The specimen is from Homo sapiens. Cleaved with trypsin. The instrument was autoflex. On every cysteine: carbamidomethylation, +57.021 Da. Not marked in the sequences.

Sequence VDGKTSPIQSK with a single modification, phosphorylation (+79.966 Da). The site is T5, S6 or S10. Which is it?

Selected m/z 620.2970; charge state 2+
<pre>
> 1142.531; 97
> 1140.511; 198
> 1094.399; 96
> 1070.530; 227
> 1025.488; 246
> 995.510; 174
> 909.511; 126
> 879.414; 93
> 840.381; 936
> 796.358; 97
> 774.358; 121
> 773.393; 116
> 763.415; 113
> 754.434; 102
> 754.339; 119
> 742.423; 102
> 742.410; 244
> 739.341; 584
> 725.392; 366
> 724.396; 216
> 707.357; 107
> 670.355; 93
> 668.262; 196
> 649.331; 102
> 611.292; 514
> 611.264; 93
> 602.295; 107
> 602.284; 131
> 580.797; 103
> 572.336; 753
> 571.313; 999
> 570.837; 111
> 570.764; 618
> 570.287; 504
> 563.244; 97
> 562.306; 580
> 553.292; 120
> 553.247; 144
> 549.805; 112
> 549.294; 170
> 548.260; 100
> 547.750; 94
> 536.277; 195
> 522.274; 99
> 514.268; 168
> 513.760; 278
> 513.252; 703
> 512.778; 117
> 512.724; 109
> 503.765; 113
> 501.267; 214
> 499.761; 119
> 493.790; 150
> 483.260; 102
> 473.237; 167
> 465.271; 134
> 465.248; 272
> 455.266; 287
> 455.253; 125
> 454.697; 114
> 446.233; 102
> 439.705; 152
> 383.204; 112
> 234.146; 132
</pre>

Ion evidence (b5 at 501.267 and y6 at 739.341) fits S6, not T5. Putting the modification on S6 matches b8 2+ at 439.705, y5 at 572.336 and b6 at 668.262; putting it on S10 does not. The modification resides on S6; written in full, VDGKTS[Phospho]PIQSK.

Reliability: confident
Peak labels: 571.313 (precursor-H3PO4 2+); 840.381 (y7); 572.336 (y5); 513.252 (y9 2+); 570.764 (y10 2+); 739.341 (y6); 611.292 (precursor-H2O 2+); 570.287 (b6-H3PO4); 1025.488 (y9); 742.410 (y7-H3PO4); 501.267 (b5); 1140.511 (y10); 668.262 (b6); 995.510 (b10-H3PO4); 439.705 (b8 2+); 234.146 (y2); 483.260 (b5-H2O)